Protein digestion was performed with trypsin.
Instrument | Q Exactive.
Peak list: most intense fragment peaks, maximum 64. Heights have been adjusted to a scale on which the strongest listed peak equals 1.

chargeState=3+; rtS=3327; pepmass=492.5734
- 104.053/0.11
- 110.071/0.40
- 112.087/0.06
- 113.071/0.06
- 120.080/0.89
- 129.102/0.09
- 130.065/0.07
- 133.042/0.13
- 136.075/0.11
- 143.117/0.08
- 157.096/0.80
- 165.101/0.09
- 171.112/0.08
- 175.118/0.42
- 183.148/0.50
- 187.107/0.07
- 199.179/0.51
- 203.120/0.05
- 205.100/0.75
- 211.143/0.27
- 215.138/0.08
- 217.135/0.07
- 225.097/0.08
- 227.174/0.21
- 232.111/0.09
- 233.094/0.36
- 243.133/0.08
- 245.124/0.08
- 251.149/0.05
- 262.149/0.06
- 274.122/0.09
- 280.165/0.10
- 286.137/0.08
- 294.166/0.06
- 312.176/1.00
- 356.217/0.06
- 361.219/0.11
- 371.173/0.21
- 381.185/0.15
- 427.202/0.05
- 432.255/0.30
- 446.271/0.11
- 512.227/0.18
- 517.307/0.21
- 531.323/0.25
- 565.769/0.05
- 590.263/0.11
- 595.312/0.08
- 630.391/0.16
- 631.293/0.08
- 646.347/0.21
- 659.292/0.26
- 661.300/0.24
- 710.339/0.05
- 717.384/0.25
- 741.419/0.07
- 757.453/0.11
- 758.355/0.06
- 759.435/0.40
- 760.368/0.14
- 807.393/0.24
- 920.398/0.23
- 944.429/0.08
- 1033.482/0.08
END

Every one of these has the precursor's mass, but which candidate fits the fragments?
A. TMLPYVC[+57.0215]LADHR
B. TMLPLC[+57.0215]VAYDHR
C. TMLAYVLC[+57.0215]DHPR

Answer B: TMLPLC[+57.0215]VAYDHR. In terms of matched b and y ions, the counts are 6 for A, 10 for B and 3 for C.

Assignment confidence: confident
Identified fragments: 175.12 -> y1, 312.18 -> y2, 427.20 -> y3, 590.26 -> y4, 661.30 -> y5, 760.37 -> y6, 920.40 -> y7, 1033.48 -> y8, 565.77 -> y9++, 233.09 -> b2, 294.17 -> y2-H2O, 205.10 -> a2, 371.17 -> int(PLC[+57.0215]), 104.05 -> Imm-M, 110.07 -> Imm-H, 112.09 -> Imm-R-NH3, 133.04 -> Imm-C(cam), 136.08 -> Imm-Y
Another precursor seems to contribute: HSGVMFVADVAVSR (3+, m/z 492.25): 225.10 -> b2, 262.15 -> y2, 361.22 -> y3, 381.19 -> b4, 432.26 -> y4, 512.23 -> b5, 531.32 -> y5, 646.35 -> y6, 659.29 -> b6, 717.38 -> y7, 758.36 -> b7, 944.43 -> b9